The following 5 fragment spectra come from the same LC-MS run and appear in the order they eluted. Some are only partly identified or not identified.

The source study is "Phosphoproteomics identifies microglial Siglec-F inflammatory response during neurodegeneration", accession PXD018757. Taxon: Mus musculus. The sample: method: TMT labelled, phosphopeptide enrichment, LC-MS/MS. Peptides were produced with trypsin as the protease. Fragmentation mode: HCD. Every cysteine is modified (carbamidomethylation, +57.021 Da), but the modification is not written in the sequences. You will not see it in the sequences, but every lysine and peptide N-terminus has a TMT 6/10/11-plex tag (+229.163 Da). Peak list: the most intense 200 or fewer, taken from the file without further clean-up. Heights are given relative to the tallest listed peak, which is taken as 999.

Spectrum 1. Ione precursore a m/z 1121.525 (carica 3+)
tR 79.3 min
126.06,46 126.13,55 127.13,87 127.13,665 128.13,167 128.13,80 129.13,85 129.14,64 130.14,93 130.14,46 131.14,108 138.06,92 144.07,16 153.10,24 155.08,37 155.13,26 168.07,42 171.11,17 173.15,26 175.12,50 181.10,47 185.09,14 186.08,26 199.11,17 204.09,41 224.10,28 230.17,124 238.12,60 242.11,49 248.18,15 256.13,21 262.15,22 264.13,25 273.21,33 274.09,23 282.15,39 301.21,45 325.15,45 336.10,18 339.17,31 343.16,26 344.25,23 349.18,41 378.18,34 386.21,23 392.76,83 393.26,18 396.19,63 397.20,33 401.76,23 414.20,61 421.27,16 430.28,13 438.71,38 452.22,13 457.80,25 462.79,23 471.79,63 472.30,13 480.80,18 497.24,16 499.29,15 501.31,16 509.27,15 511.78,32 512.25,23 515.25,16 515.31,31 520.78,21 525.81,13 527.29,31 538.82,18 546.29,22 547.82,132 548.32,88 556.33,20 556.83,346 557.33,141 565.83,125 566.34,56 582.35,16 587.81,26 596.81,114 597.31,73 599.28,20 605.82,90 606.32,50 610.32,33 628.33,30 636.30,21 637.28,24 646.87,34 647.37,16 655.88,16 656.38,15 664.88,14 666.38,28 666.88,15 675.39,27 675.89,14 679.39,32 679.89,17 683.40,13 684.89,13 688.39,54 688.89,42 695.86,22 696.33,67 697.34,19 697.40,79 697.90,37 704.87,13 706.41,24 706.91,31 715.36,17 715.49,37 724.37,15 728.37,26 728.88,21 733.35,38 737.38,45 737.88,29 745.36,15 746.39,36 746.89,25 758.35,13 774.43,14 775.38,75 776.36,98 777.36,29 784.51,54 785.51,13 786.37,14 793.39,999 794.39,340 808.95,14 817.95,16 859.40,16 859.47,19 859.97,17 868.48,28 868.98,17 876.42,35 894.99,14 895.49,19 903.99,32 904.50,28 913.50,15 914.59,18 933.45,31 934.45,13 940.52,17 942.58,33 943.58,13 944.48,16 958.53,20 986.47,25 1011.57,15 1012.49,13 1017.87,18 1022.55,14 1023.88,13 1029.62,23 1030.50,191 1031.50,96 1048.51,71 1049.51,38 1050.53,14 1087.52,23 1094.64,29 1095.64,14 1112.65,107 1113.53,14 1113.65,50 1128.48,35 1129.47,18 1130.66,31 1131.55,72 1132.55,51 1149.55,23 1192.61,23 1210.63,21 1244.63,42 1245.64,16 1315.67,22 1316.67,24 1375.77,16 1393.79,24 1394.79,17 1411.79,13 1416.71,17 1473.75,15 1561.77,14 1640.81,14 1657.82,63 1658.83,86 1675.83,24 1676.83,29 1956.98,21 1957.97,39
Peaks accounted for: y1 = 175.12; y2 = 262.15; y3 = 349.18; y4 = 512.25; y5 = 599.28; y6 = 696.33; y7 = 793.39; y10 = 1128.48; b1 = 301.21; b3 = 715.49; b4²⁺ = 401.76; b5²⁺ = 430.28; b6²⁺ = 520.78; y7-H2O = 775.38; y7-NH3 = 776.36; y8-H3PO4 = 876.42; y8-H3PO4²⁺ = 438.71; y9-H3PO4 = 933.45; y10-H3PO4 = 1030.50; y11-H3PO4 = 1131.55; y12-H3PO4 = 1244.63; y13-H3PO4 = 1315.67; y14-H3PO4 = 1416.71; y17-H3PO4 = 1657.82; y20-H3PO4 = 1956.98; b4-H2O = 784.51; b4-H2O²⁺ = 392.76; b5-H2O²⁺ = 421.27; b6-H3PO4 = 942.58; b6-H2O = 1022.55; b6-H3PO4²⁺ = 471.79; b6-H2O²⁺ = 511.78; b7-H3PO4 = 1029.62; b7-H3PO4²⁺ = 515.31; b8-H3PO4 = 1210.63; b8-H3PO4²⁺ = 605.82; b10-H3PO4²⁺ = 704.87; a1 = 273.21; int PG = 155.08; int PT-CO = 171.11; int PT-H2O = 181.10; int PS = 185.09; int PT = 199.11; int PGS-H2O = 224.10; int TPG-H2O = 238.12; int PGS = 242.11; int TPG = 256.13; int PPS-H2O = 264.13; int PPS = 282.15; int PGT[+79.9663] = 336.10; int TPGS = 343.16; int PGSTA = 414.20; int PGSTAI = 527.29; tag ion = 230.17; tag reporter = 126.13; tag reporter = 127.13; tag reporter = 127.13; tag reporter = 128.13; tag reporter = 128.13; tag reporter = 129.13; tag reporter = 129.14; tag reporter = 130.14; tag reporter = 130.14; tag reporter = 131.14; b4-H2O²⁺+i = 393.26; b6-H3PO4²⁺+i = 472.30; b8-H3PO4²⁺+i = 606.32; y6+i = 697.34; y7-NH3+i = 777.36; b4-H2O+i = 785.51; y7+i = 794.39; y9-H3PO4+i = 934.45; b6-H3PO4+i = 943.58; y10-H3PO4+i = 1031.50; y10+i = 1129.47; y11-H3PO4+i = 1132.55; y12-H3PO4+i = 1245.64; y13-H3PO4+i = 1316.67; y17-H3PO4+i = 1658.83; y20-H3PO4+i = 1957.97
Call: AGKSGT[+79.9663]ST[+79.9663]PTTPGSTAITPGT[+79.9663]PPSYSSR
Estimated probability: 95%
Modifications: phosphorylation on T6, phosphorylation on T8 and phosphorylation on T21; Protein's organism: Mus musculus

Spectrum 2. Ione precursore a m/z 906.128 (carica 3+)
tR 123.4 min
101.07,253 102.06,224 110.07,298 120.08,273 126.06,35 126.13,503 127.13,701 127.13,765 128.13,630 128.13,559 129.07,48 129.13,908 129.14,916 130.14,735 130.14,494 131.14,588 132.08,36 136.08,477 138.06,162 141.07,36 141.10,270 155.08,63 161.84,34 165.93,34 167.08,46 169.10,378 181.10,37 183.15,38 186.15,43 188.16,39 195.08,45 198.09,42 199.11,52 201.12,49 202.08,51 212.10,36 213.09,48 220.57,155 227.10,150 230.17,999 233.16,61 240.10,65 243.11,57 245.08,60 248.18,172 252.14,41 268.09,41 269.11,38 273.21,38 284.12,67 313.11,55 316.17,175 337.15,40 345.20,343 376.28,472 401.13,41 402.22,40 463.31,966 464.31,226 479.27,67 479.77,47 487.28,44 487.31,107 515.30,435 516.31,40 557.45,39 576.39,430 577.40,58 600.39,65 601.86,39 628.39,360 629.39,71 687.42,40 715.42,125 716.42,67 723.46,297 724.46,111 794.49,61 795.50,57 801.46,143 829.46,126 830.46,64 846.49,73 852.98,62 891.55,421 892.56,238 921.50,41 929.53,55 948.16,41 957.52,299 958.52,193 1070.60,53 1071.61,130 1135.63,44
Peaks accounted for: y1 = 376.28; y2 = 463.31; y3 = 576.39; y4 = 723.46; y5 = 794.49; y6 = 891.55; y8 = 1135.63; b1 = 345.20; b2 = 402.22; b3 = 515.30; b4 = 628.39; a3 = 487.31; a4 = 600.39; int PAF = 316.17; imm(Q) = 101.07; imm(E) = 102.06; imm(F) = 120.08; tag ion = 230.17; tag reporter = 126.13; tag reporter = 127.13; tag reporter = 127.13; tag reporter = 128.13; tag reporter = 128.13; tag reporter = 129.13; tag reporter = 129.14; tag reporter = 130.14; tag reporter = 130.14; tag reporter = 131.14; y2+i = 464.31; b3+i = 516.31; y3+i = 577.40; b4+i = 629.39; y4+i = 724.46; y5+i = 795.50; y6+i = 892.56
Call: N[+0.9840]GLLS[+79.9663]NQLQSSEDEPAFISK
Estimated probability: 85%
Runners-up: another sequence or form, probability 15%
Modifications: deamidation on N1 and phosphorylation on S5; Protein's organism: Mus musculus

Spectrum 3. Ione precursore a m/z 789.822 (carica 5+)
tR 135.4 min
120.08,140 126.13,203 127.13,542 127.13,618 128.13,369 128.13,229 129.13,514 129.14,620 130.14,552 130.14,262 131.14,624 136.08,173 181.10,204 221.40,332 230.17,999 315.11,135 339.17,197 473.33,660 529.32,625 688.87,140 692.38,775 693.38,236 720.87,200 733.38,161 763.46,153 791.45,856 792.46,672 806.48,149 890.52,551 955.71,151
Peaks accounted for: y2 = 473.33; b3 = 529.32; b4 = 692.38; b5 = 791.45; b6 = 890.52; a5 = 763.46; int PGC = 315.11; imm(Y) = 136.08; tag ion = 230.17; tag reporter = 126.13; tag reporter = 127.13; tag reporter = 127.13; tag reporter = 128.13; tag reporter = 128.13; tag reporter = 129.13; tag reporter = 129.14; tag reporter = 130.14; tag reporter = 130.14; tag reporter = 131.14; b4+i = 693.38; b5+i = 792.46
Call: LADYVVPGCQTVLSPTASEPDTTLTKTS[+79.9663]PK selected as M+1
Estimated probability: 25%
Runners-up: LADYVVPGCQTVLS[+79.9663]PTASEPDTTLTKTSPK selected as M+1, probability 15%; another sequence or form, probability 60%

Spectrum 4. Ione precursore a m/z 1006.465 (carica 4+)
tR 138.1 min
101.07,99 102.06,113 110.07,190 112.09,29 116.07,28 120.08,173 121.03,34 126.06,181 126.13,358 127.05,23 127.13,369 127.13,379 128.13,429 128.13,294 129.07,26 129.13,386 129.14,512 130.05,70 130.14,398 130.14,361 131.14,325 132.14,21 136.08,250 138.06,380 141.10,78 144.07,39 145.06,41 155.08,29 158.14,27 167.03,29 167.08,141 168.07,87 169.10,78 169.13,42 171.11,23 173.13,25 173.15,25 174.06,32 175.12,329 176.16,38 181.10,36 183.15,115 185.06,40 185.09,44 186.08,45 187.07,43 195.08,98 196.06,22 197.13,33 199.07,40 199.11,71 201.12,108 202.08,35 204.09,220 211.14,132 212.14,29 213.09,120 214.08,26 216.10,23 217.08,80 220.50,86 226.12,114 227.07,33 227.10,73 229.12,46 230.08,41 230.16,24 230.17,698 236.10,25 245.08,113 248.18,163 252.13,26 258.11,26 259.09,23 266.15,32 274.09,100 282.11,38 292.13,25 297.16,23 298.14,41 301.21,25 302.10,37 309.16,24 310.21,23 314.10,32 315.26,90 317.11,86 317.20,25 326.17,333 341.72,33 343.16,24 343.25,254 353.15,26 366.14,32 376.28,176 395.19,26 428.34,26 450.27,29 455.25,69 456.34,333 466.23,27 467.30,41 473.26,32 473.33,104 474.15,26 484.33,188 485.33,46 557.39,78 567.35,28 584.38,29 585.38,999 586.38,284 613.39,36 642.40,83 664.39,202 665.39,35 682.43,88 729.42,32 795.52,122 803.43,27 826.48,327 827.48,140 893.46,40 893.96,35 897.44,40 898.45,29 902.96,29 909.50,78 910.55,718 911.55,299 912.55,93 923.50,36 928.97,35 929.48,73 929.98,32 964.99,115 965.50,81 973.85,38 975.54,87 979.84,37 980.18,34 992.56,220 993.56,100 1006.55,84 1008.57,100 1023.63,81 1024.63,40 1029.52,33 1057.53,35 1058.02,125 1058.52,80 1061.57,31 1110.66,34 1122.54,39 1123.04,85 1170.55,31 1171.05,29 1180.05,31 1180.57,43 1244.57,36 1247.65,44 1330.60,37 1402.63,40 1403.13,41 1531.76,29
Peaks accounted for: y1 = 175.12; y4 = 484.33; y6 = 642.40; y7 = 729.42; y8 = 826.48; b1 = 343.25; b2 = 456.34; b3 = 585.38; b4 = 682.43; b5 = 795.52; b6 = 910.55; b7 = 1023.63; b8 = 1110.66; y4-NH3 = 467.30; y10-H3PO4 = 992.56; a1 = 315.26; a2 = 428.34; a3 = 557.39; int SGG = 202.08; int GGD = 230.08; int GEA = 258.11; int GDE = 302.10; int PLV = 310.21; int SGGD = 317.11; int PLD = 326.17; int PSGT = 343.16; imm(E) = 102.06; imm(R-NH3) = 112.09; tag ion = 230.17; tag reporter = 126.13; tag reporter = 127.13; tag reporter = 127.13; tag reporter = 128.13; tag reporter = 128.13; tag reporter = 129.13; tag reporter = 129.14; tag reporter = 130.14; tag reporter = 130.14; tag reporter = 131.14; tag reporter+i = 132.14; y4+i = 485.33; b3+i = 586.38; y8+i = 827.48; b6+i = 911.55; b6+2i = 912.55; y10-H3PO4+i = 993.56
Call: LLEPLDLSGGDEDEGEAAGGPRGDNAS[+79.9663]PS[+79.9663]PSGTPLVR selected as M+1
Estimated probability: 50%
Runners-up: LLEPLDLS[+79.9663]GGDEDEGEAAGGPRGDNASPS[+79.9663]PSGTPLVR selected as M+1, probability 30%; another sequence or form, probability 20%

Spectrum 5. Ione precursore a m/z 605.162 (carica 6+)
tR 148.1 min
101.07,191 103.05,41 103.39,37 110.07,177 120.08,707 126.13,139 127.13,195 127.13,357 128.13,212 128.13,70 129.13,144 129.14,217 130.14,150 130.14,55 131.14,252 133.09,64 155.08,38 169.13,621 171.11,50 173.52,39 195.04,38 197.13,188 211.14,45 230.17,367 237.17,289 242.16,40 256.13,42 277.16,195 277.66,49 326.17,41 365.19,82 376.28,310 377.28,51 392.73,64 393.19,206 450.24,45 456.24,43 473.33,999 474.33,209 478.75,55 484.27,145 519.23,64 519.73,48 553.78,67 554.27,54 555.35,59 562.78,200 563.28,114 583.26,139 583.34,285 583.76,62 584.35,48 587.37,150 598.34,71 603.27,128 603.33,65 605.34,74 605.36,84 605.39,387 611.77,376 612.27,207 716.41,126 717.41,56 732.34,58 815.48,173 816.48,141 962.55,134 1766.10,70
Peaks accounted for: y1 = 376.28; y2 = 473.33; y2²⁺ = 237.17; y3 = 587.37; y5 = 815.48; imm(Q) = 101.07; tag ion = 230.17; tag reporter = 126.13; tag reporter = 127.13; tag reporter = 127.13; tag reporter = 128.13; tag reporter = 128.13; tag reporter = 129.13; tag reporter = 129.14; tag reporter = 130.14; tag reporter = 130.14; tag reporter = 131.14; y1+i = 377.28; y2+i = 474.33; y5+i = 816.48
Call: TLNRTY[+79.9663]VNM[+15.9949]KQKPVWS[+79.9663]DLNPK selected as M+1
Estimated probability: 15%
Runners-up: T[+79.9663]LNRTYVNM[+15.9949]KQKPVWS[+79.9663]DLNPK selected as M+1, probability 15%; TLNRT[+79.9663]YVNM[+15.9949]KQKPVWS[+79.9663]DLNPK selected as M+1, probability 5%; T[+79.9663]LNRTY[+79.9663]VNM[+15.9949]KQKPVWSDLNPK selected as M+1, probability 5%; another sequence or form, probability 60%